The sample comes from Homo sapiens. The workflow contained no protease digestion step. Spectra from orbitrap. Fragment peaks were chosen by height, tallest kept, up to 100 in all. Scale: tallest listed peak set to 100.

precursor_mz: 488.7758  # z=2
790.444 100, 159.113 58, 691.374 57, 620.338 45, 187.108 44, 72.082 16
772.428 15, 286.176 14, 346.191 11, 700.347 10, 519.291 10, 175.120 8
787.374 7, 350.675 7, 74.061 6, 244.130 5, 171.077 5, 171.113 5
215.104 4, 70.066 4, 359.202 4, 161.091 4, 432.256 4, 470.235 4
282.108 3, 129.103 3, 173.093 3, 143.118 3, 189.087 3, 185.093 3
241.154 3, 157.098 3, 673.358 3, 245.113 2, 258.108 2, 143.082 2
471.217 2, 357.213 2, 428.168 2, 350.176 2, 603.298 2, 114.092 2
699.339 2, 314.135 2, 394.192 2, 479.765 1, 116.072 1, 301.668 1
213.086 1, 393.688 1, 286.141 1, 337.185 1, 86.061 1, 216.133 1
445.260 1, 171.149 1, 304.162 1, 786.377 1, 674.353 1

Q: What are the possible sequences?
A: SVVATSKER
Match probability: 0.99

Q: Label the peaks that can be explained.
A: y1+ 175.120, y2+ 304.162, y3+ 432.256, y4+ 519.291, y5+ 620.338, y6+ 691.374, y6++ 346.191, y7+ 790.444, y8++ 445.260, b2+ 187.108, b3+ 286.176, b4+ 357.213, y5-H2O++ 301.668, y6-H2O+ 673.358, y6-NH3+ 674.353, y6-H2O++ 337.185, y7-H2O+ 772.428, a2+ 159.113, int VA-CO 143.118, int TS-CO 161.091, int TS-H2O 171.077, int VA 171.113, int AT 173.093, int TS 189.087, int SK 216.133, imm V 72.082, imm T 74.061